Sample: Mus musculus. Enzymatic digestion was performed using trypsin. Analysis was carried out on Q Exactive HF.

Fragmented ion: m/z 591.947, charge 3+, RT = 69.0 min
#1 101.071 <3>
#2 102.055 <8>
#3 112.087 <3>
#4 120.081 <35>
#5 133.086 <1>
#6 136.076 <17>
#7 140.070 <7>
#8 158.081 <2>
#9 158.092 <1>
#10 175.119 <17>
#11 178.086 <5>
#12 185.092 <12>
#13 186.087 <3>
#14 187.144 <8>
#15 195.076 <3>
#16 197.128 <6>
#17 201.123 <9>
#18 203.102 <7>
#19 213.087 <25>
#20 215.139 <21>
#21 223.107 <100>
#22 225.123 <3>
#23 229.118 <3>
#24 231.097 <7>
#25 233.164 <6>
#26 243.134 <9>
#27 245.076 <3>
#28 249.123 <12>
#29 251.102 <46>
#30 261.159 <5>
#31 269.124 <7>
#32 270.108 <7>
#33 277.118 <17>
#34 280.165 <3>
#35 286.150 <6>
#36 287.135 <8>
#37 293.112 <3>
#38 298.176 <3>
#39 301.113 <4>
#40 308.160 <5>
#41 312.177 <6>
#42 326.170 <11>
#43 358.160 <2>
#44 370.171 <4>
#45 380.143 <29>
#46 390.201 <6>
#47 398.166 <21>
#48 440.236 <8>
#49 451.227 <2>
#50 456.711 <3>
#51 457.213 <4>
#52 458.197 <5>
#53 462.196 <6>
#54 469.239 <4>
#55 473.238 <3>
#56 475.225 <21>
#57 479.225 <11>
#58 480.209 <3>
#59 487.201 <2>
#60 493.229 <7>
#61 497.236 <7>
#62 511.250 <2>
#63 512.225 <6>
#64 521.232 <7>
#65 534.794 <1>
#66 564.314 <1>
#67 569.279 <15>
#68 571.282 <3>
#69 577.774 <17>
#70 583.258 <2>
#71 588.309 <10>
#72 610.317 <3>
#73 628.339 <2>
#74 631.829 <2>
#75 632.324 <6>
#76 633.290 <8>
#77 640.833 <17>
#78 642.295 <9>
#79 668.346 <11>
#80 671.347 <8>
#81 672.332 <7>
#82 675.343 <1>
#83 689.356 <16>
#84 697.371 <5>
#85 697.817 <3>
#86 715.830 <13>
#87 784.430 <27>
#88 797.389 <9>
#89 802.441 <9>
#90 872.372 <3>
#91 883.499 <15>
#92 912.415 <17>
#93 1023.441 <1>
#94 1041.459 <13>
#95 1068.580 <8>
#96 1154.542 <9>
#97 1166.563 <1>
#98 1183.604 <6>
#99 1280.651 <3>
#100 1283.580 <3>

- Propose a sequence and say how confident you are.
  1. ETIFELEDEVEQHR - firm

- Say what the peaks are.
  101.071: immonium Q; 102.055: a1; 112.087: immonium R-NH3; 120.081: immonium F; 158.092: y1-NH3; 175.119: y1; 203.102: a2; 213.087: b2-H2O; 231.097: b2; 312.177: y2; 326.170: b3-H2O; 358.160: internal LED; 390.201: internal IFE; 440.236: y3; 456.711: y7^2; 473.238: b4-H2O; 487.201: internal ELED; 512.225: y8-H2O^2; 521.232: y8^2; 569.279: y4; 577.774: y9^2; 633.290: y10-H2O^2; 642.295: y10^2; 668.346: y5; 715.830: y11^2; 797.389: y6; 912.415: y7; 1023.441: y8-H2O; 1041.459: y8; 1154.542: y9; 1283.580: y10

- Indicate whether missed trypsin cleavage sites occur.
  No missed sites.

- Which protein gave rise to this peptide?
  Cytospin-A (Specc1l, Q2KN98), residues 689 to 702.

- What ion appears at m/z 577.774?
  Peak at m/z 577.774, assigned y9^2: the last 9 residues (LEDEVEQHR), charge 2+.

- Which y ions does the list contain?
  y1, y2, y3, y4, y5, y6, y7, y8, y9, y10 and y11.